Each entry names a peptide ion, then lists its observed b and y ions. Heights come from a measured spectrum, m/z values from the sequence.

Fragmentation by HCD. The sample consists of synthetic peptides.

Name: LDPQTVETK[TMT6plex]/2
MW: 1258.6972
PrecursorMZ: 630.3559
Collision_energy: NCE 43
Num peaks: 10
229.118 6 b_2
326.171 1 b_3
376.276 54 y_1
477.323 83 y_2
555.277 3 b_5
606.366 100 y_3
705.434 53 y_4
806.482 65 y_5
934.541 7 y_6
1031.593 2 y_7

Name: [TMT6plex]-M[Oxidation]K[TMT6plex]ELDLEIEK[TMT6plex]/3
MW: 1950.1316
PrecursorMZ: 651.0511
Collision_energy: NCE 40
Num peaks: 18
376.276 98 y_1
377.206 5 b_1
432.257 10 b_3 2+
488.799 3 b_4 2+
505.318 100 y_2
546.312 33 b_5 2+
602.854 5 b_6 2+
618.402 81 y_3
667.375 12 b_7 2+
747.445 52 y_4
787.974 32 y_9 2+
860.529 98 y_5
975.556 27 y_6
1088.640 22 y_7
1091.617 3 b_5
1217.683 12 y_8
1333.744 2 b_7
1575.870 17 b_9

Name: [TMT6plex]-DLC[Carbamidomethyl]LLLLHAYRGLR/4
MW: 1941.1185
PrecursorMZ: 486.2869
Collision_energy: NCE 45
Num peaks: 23
175.119 32 y_1
288.203 2 y_2
291.500 4 y_7 3+
329.195 1 y_8 3+
332.698 2 y_5 2+
345.197 100 b_1
368.217 10 y_6 2+
436.746 29 y_7 2+
458.281 71 b_2
493.288 22 y_8 2+
501.326 2 y_4
533.317 3 y_13 3+
549.830 21 y_9 2+
604.357 5 b_8 2+
606.372 8 y_10 2+
618.312 98 b_3
662.914 1 y_11 2+
664.389 3 y_5
731.396 27 b_4
735.426 7 y_6
844.480 6 b_5
872.485 3 y_7
985.569 1 y_8

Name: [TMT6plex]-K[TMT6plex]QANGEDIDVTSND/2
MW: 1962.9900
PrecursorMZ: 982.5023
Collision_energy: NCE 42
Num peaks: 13
248.088 8 y_2
335.120 2 y_3
587.428 16 b_1
601.333 100 b_7 2+
657.875 7 b_8 2+
715.388 60 b_9 2+
764.922 1 b_10 2+
786.524 4 b_3
900.567 5 b_4
957.588 2 b_5
1086.631 2 b_6
1201.658 10 b_7
1429.769 4 b_9

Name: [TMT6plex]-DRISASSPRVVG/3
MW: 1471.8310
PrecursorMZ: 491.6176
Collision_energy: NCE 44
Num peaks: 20
175.108 24 y_2
251.153 78 b_2 2+
264.169 93 y_5 2+
274.176 2 y_3
307.695 6 b_3 2+
345.197 45 b_1
351.211 12 b_4 2+
386.729 7 b_5 2+
430.245 31 b_6 2+
473.761 100 b_7 2+
501.298 5 b_2
522.288 15 b_8 2+
527.330 43 y_5
564.828 17 y_11 2+
614.362 20 y_6
701.394 36 y_7
772.431 19 y_8
859.463 27 y_9
946.516 6 b_7
972.547 7 y_10

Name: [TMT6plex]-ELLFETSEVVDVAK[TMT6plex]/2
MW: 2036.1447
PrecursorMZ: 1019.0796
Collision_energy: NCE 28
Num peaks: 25
359.213 38 b_1
376.276 65 y_1
447.313 52 y_2
472.297 67 b_2
546.381 100 y_3
585.381 82 b_3
661.408 39 y_4
732.449 40 b_4
760.477 35 y_5
859.545 22 y_6
861.492 54 b_5
962.540 27 b_6
988.588 23 y_7
1049.572 16 b_7
1075.620 38 y_8
1176.667 51 y_9
1178.614 24 b_8
1277.683 35 b_9
1305.710 39 y_10
1376.751 21 b_10
1452.778 33 y_11
1491.778 50 b_11
1565.862 17 y_12
1590.846 12 b_12
1678.946 12 y_13

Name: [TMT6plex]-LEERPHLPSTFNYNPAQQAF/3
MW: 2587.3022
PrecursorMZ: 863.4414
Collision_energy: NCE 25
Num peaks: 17
166.086 3 y_1
237.123 3 y_2
365.182 5 y_3
493.241 2 y_4
552.822 7 b_7 2+
644.864 2 b_9 2+
661.330 12 y_6
695.388 2 b_10 2+
768.922 5 b_11 2+
775.373 2 y_7
825.944 12 b_12 2+
907.475 17 b_13 2+
964.497 100 b_14 2+
1013.023 3 b_15 2+
1048.542 34 b_16 2+
1112.571 29 b_17 2+
1176.600 2 b_18 2+

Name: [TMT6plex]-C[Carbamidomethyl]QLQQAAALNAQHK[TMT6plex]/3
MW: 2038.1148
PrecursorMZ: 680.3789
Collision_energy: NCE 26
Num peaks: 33
257.171 36 y_2 2+
321.200 11 y_3 2+
356.719 34 y_4 2+
376.276 58 y_1
390.201 4 b_1
413.740 36 y_5 2+
470.282 31 y_6 2+
505.801 20 y_7 2+
513.335 100 y_2
518.259 12 b_2
541.319 18 y_8 2+
576.838 5 y_9 2+
631.344 21 b_3
640.867 5 y_10 2+
641.393 50 y_3
712.430 46 y_4
759.402 30 b_4
761.439 5 y_12 2+
825.468 6 y_13 2+
826.473 70 y_5
832.430 20 b_13 2+
887.461 19 b_5
939.557 24 y_6
958.498 23 b_6
1010.594 29 y_7
1029.535 28 b_7
1081.632 14 y_8
1100.572 45 b_8
1152.669 8 y_9
1213.656 21 b_9
1327.699 10 b_10
1398.736 8 b_11
1526.795 9 b_12

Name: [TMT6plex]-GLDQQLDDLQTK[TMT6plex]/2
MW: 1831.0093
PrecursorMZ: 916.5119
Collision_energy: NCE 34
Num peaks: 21
287.192 18 b_1
376.276 33 y_1
400.276 17 b_2
477.323 34 y_2
515.303 100 b_3
605.382 19 y_3
643.361 17 b_4
718.466 41 y_4
771.420 23 b_5
833.493 22 y_5
884.504 10 b_6
948.520 12 y_6
999.531 20 b_7
1061.604 8 y_7
1114.558 27 b_8
1189.663 3 y_8
1227.642 6 b_9
1317.721 6 y_9
1355.700 4 b_10
1432.748 2 y_10
1456.748 1 b_11

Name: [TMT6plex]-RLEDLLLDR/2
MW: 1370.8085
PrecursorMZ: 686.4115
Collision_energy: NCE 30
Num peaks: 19
175.119 99 y_1
290.146 3 y_2
372.216 2 b_4 2+
386.271 13 b_1
403.230 2 y_3
485.300 3 b_6 2+
516.314 3 y_4
541.842 4 b_7 2+
599.356 21 b_8 2+
628.398 11 b_3
629.398 78 y_5
743.425 83 b_4
744.425 24 y_6
856.509 3 b_5
873.468 3 y_7
969.593 5 b_6
986.552 17 y_8
1082.677 5 b_7
1197.704 100 b_8

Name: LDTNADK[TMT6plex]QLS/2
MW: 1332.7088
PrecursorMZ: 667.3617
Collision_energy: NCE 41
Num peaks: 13
106.050 9 y_1
219.134 8 y_2
229.118 100 b_2
330.166 9 b_3
515.246 6 b_5
704.450 88 y_4
819.477 68 y_5
890.514 62 y_6
987.531 17 b_7
1004.557 23 y_7
1105.605 10 y_8
1115.589 5 b_8
1220.632 9 y_9

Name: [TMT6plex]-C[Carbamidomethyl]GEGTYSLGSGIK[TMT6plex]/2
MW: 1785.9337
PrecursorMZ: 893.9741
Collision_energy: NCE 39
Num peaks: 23
376.276 100 y_1
390.201 49 b_1
447.222 18 b_2
489.360 14 y_2
546.381 28 y_3
576.265 41 b_3
633.286 18 b_4
633.413 20 y_4
690.435 49 y_5
734.334 28 b_5
803.519 15 y_6
890.551 20 y_7
897.397 19 b_6
984.429 25 b_7
1053.614 9 y_8
1097.513 10 b_8
1154.535 7 b_9
1211.683 8 y_10
1241.567 6 b_10
1298.588 8 b_11
1340.726 1 y_11
1397.747 4 y_12
1411.672 3 b_12